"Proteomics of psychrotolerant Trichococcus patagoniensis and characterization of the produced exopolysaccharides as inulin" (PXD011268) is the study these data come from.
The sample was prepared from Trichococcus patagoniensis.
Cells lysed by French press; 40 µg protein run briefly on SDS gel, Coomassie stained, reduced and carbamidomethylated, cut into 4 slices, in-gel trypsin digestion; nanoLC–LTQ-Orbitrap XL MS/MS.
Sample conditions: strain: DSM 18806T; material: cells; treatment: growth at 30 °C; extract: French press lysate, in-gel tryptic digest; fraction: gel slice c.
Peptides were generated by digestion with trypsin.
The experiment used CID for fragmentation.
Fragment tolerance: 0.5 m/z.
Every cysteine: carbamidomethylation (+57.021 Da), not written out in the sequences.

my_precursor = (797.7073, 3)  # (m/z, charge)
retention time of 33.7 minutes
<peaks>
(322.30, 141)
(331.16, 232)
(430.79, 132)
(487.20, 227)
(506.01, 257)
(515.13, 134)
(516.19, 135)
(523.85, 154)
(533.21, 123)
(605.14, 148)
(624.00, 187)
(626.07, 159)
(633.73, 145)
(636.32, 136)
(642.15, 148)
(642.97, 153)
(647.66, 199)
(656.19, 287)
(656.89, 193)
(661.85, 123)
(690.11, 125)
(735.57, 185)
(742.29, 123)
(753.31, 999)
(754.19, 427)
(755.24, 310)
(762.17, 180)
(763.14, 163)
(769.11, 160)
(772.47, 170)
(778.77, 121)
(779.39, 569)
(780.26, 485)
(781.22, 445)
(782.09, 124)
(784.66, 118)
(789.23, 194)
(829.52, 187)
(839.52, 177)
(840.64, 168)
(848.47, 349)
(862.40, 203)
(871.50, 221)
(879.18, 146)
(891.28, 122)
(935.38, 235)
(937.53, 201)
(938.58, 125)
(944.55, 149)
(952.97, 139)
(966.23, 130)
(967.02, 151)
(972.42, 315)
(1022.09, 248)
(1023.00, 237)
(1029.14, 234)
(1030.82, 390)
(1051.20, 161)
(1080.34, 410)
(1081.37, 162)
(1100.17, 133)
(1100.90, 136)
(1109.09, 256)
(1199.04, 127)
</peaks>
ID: GEGKYTVLSDNFGDEEYGVGVR [almost certain, 99%]
Mods: none; Calculated monoisotopic mass: 2390.1026 Da; Error: -1.1 ppm; Matched intensity: 31%; Bonds covered: 10 of 21; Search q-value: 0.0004; Protein: Amino acid ABC transporter substrate-binding protein (PAAT family) (C8U37_101157, A0A2T5IR72); Location: 211-232; Organism: Trichococcus patagoniensis; Observed mass: 2390.100 Da
Assignments:
331.16  y3
487.20  y5
636.32  b6
656.19  b12(2+)
742.29  b14(2+)
772.47  y14(2+)
779.39  y7
848.47  b8
871.50  b16(2+)
935.38  b9
952.97  b17(2+)
972.42  b18-18(2+)
1030.82  b19(2+)
1080.34  y10
1081.37  y10 isotope
1109.09  b21(2+)